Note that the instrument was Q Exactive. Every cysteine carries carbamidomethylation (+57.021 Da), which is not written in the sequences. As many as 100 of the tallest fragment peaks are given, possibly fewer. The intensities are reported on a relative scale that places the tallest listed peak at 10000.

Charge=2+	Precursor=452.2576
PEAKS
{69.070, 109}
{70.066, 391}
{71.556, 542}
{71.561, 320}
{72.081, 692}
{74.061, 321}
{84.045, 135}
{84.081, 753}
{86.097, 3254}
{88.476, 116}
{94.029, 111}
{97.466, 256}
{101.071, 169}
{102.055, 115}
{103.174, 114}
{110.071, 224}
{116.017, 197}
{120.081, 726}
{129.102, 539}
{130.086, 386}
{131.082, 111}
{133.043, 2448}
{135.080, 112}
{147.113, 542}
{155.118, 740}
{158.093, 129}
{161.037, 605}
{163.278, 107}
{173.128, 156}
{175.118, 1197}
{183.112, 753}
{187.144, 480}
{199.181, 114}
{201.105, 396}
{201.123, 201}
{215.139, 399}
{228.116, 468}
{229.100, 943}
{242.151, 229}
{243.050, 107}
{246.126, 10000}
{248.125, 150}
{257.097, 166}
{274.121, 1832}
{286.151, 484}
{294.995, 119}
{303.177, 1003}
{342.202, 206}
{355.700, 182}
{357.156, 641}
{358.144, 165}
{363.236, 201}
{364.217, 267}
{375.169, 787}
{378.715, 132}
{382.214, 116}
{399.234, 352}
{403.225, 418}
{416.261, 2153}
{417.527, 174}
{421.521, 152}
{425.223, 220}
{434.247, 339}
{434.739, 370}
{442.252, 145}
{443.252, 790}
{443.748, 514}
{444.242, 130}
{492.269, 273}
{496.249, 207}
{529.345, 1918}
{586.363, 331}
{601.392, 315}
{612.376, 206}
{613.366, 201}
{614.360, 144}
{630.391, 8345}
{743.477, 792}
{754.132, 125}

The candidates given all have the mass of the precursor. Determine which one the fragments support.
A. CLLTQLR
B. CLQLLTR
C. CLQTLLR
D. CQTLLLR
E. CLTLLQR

E, i.e. CLTLLQR.

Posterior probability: 99%
Identified fragments: 175.12 y1, 303.18 y2, 416.26 y3, 529.35 y4, 630.39 y5, 743.48 y6, 274.12 b2, 375.17 b3, 158.09 y1-NH3, 286.15 y2-NH3, 399.23 y3-NH3, 612.38 y5-H2O, 613.37 y5-NH3, 363.24 y6-H2O^2, 357.16 b3-H2O, 133.04 a1, 246.13 a2, 443.25 prec-H2O^2, 443.75 prec-NH3^2, 187.14 int. LT-CO, 215.14 int. LT, 242.15 int. LQ, 74.06 imm T, 84.05 imm Q-NH3, 86.10 imm L/I, 101.07 imm Q, 444.24 prec-NH3^2 13C, 614.36 y5-NH3 13C